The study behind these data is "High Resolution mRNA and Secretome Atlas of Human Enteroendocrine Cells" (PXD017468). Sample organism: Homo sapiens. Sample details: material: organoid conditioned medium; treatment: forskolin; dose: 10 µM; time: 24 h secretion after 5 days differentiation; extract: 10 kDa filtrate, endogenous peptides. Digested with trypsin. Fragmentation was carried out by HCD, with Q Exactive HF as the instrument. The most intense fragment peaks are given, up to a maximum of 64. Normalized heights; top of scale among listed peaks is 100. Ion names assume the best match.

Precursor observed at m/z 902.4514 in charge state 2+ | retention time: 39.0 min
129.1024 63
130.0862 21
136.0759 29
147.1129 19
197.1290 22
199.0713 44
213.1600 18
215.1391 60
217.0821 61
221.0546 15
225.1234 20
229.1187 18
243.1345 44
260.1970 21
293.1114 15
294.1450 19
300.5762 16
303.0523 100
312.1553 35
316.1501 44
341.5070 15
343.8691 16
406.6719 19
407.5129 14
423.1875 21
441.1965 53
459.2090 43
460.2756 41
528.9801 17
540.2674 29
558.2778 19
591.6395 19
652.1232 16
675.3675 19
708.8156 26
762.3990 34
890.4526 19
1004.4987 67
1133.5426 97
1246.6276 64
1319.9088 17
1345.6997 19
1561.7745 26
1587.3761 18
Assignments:
m/z 147.1129: y1 +K
m/z 260.1970: y2 +L
m/z 460.2756: y4 +AE
m/z 675.3675: y6 +SQ
m/z 762.3990: y7 +S
m/z 890.4526: y8 +Q
m/z 1004.4987: y9 +N
m/z 1133.5426: y10 +E
m/z 1246.6276: y11 +L
m/z 1345.6997: y12 +V
m/z 1561.7745: y14 +SE
m/z 243.1345: b2 +EL
m/z 459.2090: b4 +SE
m/z 558.2778: b5 +V
m/z 129.1024: y1-H2O
m/z 130.0862: y1-NH3
m/z 225.1234: b2-H2O
m/z 312.1553: b3-H2O
m/z 441.1965: b4-H2O
m/z 540.2674: b5-H2O
m/z 215.1391: a2
m/z 199.0713: int(SE-H2O)
m/z 213.1600: int(VL)
m/z 217.0821: int(SE)
m/z 229.1187: int(EV)
m/z 316.1501: int(SEV)
Suggested sequence: ELSEVLENQSSQAELK (0.99)
Molecular formula: C75H126N20O31; Error: -0.9 ppm; Bond coverage: 11 of 15; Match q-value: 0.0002; Source protein: Chromogranin-A (CHGA, P10645); Protein positions: 103-118; Observed mass: 1802.888 Da; Order not shown by the fragments: E1-L2, S3-E4, S11-Q12, A13-E14